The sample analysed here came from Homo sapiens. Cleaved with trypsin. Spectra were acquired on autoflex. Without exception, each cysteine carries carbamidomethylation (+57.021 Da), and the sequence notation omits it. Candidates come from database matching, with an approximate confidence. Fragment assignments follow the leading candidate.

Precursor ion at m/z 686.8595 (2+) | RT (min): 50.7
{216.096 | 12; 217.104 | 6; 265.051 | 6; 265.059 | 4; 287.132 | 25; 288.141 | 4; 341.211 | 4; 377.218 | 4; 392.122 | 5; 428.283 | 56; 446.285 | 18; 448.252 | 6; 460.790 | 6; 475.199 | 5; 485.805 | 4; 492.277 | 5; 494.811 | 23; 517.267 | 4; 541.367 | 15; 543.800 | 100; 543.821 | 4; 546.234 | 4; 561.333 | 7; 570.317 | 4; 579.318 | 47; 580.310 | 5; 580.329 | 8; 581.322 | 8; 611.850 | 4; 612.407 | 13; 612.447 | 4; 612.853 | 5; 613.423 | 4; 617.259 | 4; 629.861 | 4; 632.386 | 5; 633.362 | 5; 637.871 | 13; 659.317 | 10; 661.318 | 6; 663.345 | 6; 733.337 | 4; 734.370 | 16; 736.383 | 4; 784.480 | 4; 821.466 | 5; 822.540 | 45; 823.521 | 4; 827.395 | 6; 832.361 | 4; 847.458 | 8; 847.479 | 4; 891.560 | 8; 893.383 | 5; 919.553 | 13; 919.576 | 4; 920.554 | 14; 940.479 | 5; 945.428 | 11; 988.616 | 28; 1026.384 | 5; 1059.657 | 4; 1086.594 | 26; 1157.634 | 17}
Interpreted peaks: 216.096: b2 | 265.059: PS(ph) internal | 287.132: b3 | 428.283: y4 | 446.285: y9-H3PO4++ | 494.811: y10-H3PO4++ | 541.367: y5 | 543.800: y10++ | 570.317: y11-H2O++ | 579.318: y11++ | 612.407: y6 | 637.871: prec-H3PO4++ | 659.317: PS(ph)PLAI internal | 663.345: b7-H3PO4 | 734.370: b8-H3PO4 | 822.540: y8 | 832.361: b8 | 847.458: b9-H3PO4 | 891.560: y9-H3PO4 | 945.428: b9 | 988.616: y10-H3PO4 | 1059.657: y11-H3PO4 | 1086.594: y10 | 1157.634: y11
Matches:
- SQAPS(ph)PLAIPAIK [0.99]
Modified residues: phosphorylation on S5
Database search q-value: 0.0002
Protein's organism: Homo sapiens
Neutral mass: 1371.704 Da